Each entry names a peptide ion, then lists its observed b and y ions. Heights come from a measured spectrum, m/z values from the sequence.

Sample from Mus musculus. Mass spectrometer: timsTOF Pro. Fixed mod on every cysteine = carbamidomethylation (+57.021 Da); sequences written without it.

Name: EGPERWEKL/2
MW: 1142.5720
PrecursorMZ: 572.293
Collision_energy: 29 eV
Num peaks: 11
389.2395 12 y3
413.1667 12 b4
569.2678 43 b5
575.3188 15 y4
731.4199 17 y5
755.3471 37 b6
860.4625 10 y6
884.3897 100 b7
957.5153 25 y7
1012.4847 24 b8
1014.5367 3 y8

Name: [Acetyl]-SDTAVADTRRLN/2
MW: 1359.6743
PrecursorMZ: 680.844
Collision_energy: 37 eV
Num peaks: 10
346.1245 64 b3
402.2459 37 y3
417.1616 52 b4
516.2300 81 b5
558.3470 46 y4
587.2672 71 b6
774.4217 28 y6
845.4588 100 y7
944.5272 43 y8
959.4429 10 b9

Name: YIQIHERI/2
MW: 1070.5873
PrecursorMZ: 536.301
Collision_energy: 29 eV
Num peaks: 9
405.2133 41 b3
417.2456 33 y3
518.2973 4 b4
554.3045 79 y4
655.3562 13 b5
667.3886 95 y5
784.3988 19 b6
795.4471 100 y6
908.5312 20 y7

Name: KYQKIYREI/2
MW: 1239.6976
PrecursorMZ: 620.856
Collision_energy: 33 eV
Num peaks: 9
417.2456 53 y3
420.2242 66 b3
548.3191 70 b4
580.3090 61 y4
661.4032 34 b5
693.3930 76 y5
821.4880 75 y6
824.4665 9 b6
949.5466 100 y7

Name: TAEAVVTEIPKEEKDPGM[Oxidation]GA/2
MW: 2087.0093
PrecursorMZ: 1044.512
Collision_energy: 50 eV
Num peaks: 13
302.1347 100 b3
373.1718 60 b4
448.1860 94 y5
472.2402 88 b5
563.2130 89 y6
571.3086 11 b6
672.3563 79 b7
691.3080 62 y7
801.3989 56 b8
820.3505 45 y8
914.4829 63 b9
949.3931 72 y9
1011.5357 11 b10

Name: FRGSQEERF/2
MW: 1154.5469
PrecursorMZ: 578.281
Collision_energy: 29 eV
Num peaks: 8
304.1768 61 b2
322.1874 99 y2
451.2299 100 y3
580.2725 76 y4
705.3315 24 b6
708.3311 74 y5
852.3846 64 y7
990.4752 85 b8

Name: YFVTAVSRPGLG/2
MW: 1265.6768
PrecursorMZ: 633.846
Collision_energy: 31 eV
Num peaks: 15
311.1390 100 b2
343.1976 20 y4
410.2074 55 b3
499.2987 36 y5
511.2551 39 b4
582.2922 48 b5
586.3307 97 y6
681.3607 31 b6
685.3992 58 y7
756.4363 59 y8
768.3926 19 b7
857.4839 68 y9
924.4938 32 b8
956.5524 92 y10
1103.6207 25 y11